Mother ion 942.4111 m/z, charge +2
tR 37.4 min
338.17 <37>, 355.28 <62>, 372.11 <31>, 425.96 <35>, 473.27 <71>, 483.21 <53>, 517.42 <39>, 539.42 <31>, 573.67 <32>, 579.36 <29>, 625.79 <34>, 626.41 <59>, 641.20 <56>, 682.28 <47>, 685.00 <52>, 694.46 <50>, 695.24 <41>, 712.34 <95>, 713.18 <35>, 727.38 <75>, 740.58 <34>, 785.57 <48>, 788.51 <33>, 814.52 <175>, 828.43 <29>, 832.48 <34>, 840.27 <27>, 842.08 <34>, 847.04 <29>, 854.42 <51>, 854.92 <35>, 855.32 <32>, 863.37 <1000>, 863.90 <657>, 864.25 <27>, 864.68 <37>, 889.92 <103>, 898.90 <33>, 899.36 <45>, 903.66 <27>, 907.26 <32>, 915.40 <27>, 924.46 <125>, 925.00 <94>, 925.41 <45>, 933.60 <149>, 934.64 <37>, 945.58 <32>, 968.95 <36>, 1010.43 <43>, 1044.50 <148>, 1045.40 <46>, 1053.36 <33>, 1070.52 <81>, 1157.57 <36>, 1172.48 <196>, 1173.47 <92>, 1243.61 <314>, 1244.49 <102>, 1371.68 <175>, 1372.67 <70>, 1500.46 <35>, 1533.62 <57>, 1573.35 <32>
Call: SAPQEQAQDDSTSSTGFK (0.99)
PTMs: none | Elemental formula: C76H118N22O34 | Calculated mass: 1882.8181 Da | Precursor error: -5.5 ppm | Matched intensity: 58% | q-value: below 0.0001 | Source protein: Uncharacterized protein (AB1Y20_016518, A0AB34IAV8) | Position in protein: 827-844 | Taxon: Prymnesium parvum | Residues the ladder does not order: P3-E5, S14-T15, G16-K18
Assigned peaks: y5 at 539.42 | y6 at 626.41 | b6 at 641.20 | b7-18 at 694.46 | b7 at 712.34 | b7 isotope at 713.18 | y7 at 727.38 | y8 at 814.52 | y16^2 at 863.37 | y17-18^2 at 889.92 | y17^2 at 898.90 | prec-18^2 at 933.60 | y10 at 1044.50 | y10 isotope at 1045.40 | b10 at 1070.52 | b11 at 1157.57 | y11 at 1172.48 | y11 isotope at 1173.47 | y12 at 1243.61 | y12 isotope at 1244.49 | y13 at 1371.68 | y13 isotope at 1372.67 | b15 at 1533.62

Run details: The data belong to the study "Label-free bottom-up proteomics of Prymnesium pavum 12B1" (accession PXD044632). Organism of origin: Prymnesium parvum. Recorded for this sample: strain: 12B1; material: lyophilized cell pellet; extract: tryptic peptides (urea/SDS lysate). Enzyme: trypsin. Instrument = Orbitrap Fusion; fragmentation = CID. The fragment scans are low resolution (about ±0.5 m/z).